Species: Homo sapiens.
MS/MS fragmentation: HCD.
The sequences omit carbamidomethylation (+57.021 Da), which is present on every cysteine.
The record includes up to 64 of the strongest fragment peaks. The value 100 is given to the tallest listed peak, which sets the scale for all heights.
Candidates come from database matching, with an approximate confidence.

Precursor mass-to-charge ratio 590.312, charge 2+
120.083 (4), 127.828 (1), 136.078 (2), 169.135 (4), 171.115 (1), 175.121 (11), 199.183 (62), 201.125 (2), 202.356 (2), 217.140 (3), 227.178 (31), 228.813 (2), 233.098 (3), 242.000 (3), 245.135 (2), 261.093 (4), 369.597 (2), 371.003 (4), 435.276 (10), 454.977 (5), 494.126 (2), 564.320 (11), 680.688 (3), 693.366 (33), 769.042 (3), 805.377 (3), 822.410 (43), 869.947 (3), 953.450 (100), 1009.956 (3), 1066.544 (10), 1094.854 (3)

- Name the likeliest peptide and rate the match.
  1. LLMEEEFIR (prob. 0.99)

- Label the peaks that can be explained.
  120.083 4 immonium F
127.828 1 unassigned
136.078 2 unassigned
169.135 4 unassigned
171.115 1 unassigned
175.121 11 y1
199.183 62 a2
201.125 2 unassigned
202.356 2 unassigned
217.140 3 int LM-CO
227.178 31 b2
228.813 2 unassigned
233.098 3 int ME-CO
242.000 3 unassigned
245.135 2 int LM
261.093 4 int ME
369.597 2 unassigned
371.003 4 unassigned
435.276 10 y3
454.977 5 unassigned
494.126 2 unassigned
564.320 11 y4
680.688 3 unassigned
693.366 33 y5
769.042 3 unassigned
805.377 3 y6-NH3
822.410 43 y6
869.947 3 unassigned
953.450 100 y7
1009.956 3 unassigned
1066.544 10 y8
1094.854 3 unassigned

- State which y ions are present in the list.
  y1, y3, y4, y5, y6, y7 and y8.

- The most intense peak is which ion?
  What appears at m/z 953.450 is y7, namely the last 7 residues (MEEEFIR), charge 1+.

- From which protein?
  26S proteasome regulatory subunit 4 (PSMC1, P62191), residues 72 to 80.

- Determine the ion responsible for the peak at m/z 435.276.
  The annotation at m/z 435.276 is y3, which stands for the last 3 residues (FIR), charge 1+.